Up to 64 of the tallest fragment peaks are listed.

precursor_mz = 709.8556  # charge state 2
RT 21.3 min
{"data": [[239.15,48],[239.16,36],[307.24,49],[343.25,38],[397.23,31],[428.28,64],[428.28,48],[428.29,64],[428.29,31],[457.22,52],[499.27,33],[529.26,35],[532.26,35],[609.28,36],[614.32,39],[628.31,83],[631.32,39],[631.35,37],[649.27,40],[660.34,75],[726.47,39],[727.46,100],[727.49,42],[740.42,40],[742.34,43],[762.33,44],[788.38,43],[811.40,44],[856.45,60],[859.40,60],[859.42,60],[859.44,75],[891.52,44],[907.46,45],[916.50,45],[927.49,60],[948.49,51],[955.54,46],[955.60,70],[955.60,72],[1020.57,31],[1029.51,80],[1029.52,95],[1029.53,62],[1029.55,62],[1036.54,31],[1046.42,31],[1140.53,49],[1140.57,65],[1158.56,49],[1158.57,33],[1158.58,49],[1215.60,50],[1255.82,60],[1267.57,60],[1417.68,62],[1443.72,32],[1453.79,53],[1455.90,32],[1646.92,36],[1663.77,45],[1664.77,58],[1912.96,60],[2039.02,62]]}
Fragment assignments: 660.34 y6, 788.38 y7 +Q, 859.42 y8 +A, 1029.53 y10 +GL, 1158.58 y11 +E, 628.31 y12^2 +P, 631.32 b6, 529.26 y5-H2O, 1140.57 y11-H2O, 742.34 b7-NH3
ID: YPEGLAQLARADD 0.99
Mods: none
Molecular formula: C61H95N17O22
Error: +9.1 ppm
Share of listed intensity explained: 17%
Organism: Homo sapiens
Measured neutral mass: 1417.697 Da

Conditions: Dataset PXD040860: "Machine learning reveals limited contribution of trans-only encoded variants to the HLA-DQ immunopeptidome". The sample is from Homo sapiens. Sample conditions: run type: fraction series; strain: IHW09075; material: HLA-homozygous B lymphoblastoid cells; medium: RPMI with 15% fetal bovine serum and sodium pyruvate; extract: HLA-DQ-bound peptides (SPVL3 antibody affinity eluate); fraction: RP-HPLC fraction 21. The peptides were not produced by a protease digestion step. For these measurements the instrument was TripleTOF 5600.